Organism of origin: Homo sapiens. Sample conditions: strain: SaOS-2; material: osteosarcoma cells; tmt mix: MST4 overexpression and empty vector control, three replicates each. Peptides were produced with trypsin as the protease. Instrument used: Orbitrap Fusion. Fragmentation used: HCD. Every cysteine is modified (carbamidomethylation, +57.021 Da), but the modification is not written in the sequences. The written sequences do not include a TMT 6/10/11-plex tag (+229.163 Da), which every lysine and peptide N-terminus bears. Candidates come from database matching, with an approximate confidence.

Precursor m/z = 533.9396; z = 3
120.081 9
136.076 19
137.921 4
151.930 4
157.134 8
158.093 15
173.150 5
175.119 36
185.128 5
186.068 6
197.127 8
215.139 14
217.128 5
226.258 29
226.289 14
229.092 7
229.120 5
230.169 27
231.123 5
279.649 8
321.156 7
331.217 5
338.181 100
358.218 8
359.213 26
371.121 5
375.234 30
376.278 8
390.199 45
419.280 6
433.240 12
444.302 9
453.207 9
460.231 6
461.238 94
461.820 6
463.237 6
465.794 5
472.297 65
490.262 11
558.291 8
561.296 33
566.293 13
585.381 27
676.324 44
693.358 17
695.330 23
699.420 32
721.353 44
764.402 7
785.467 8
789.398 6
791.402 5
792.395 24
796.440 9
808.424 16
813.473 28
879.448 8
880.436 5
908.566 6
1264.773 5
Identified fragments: y1 +R 175.119; y2 +Y 338.181; y3 +D 453.207; y4 +L 566.293; y5 +E 695.330; y6 +L 808.424; y7 +A 879.448; b1 +C 390.199; b2 +A 461.238; b3 +P 558.291; b4 +Y 721.353; b5 +A 792.395; y1-NH3 158.093; y2-NH3 321.156; y6-NH3 791.402; a2 433.240; a4 693.358; int AL-CO 157.134; int AL 185.128; int LD 229.120; imm. Y 136.076; tag ion 230.169
Ranking: {"CAPYALELDYR": "99%"}
Modifications: only the fixed ones
Molecular formula: C69[13C]4H111N16[15N]O21S
Calculated mass: 1598.7966 Da
Bonds covered: 10 of 10
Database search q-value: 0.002
Species: Homo sapiens
Precursor neutral mass: 1598.797 Da
Residues the ladder does not order: none